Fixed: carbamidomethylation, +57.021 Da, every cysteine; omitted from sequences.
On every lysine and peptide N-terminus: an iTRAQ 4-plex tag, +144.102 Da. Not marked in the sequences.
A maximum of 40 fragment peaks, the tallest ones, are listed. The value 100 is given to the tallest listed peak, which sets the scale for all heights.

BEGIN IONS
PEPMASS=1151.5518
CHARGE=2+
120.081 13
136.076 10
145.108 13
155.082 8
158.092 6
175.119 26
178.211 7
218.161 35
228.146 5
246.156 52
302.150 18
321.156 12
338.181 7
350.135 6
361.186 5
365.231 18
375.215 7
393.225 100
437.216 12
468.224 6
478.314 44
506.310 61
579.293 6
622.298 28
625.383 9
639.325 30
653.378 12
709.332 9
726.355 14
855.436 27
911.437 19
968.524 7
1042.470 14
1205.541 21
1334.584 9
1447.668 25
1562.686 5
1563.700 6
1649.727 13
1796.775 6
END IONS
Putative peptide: TFIFSDLEYMGQSPGFYR
Certainty: 99%
Calculated monoisotopic mass: 2301.0898 Da
Protein: Tryptophan--tRNA ligase, cytoplasmic (Wars1, P32921)
Protein positions: 236-253
Organism: Mus musculus
Observed mass: 2301.089 Da
Order not fixed by the main ion series: G11-Q12, P14-F16
Identified fragments:
| m/z | ion |
|---|---|
| 393.225 | b2 |
| 506.310 | b3 |
| 246.156 | b1 |
| 478.314 | a3 |
| 218.161 | a1 |
| 639.325 | y5 |
| 622.298 | y5-17 |
| 855.436 | b6 |
| 175.119 | y1 |
| 1447.668 | y12 |
| 1205.541 | y10 |
| 911.437 | y8 |
| 302.150 | int PGF |
| 365.231 | a2 |
| 726.355 | y6 |
| 1042.470 | y9 |
| 1649.727 | y14 |
| 120.081 | Imm-F |
| 145.108 | whole tag |
| 653.378 | b4 |
| 321.156 | y2-17 |
| 136.076 | Imm-Y |
| 709.332 | y6-17 |
| 1334.584 | y11 |
| 625.383 | a4 |
| 155.082 | int PG |
| 968.524 | b7 |
| 338.181 | y2 |
| 375.215 | b2-18 |
| 158.092 | y1-17 |
| 350.135 | int FSD |
| 1563.700 | y13 isotope |
| 468.224 | y3-17 |
| 1562.686 | y13 |

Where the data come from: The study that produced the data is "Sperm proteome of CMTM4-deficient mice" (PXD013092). Source organism: Mus musculus. Experimental condition: material: sperm; itraq mix: Cmtm4 knockout and wild type. Proteins were cut into peptides with trypsin. The measurements were made on Q Exactive.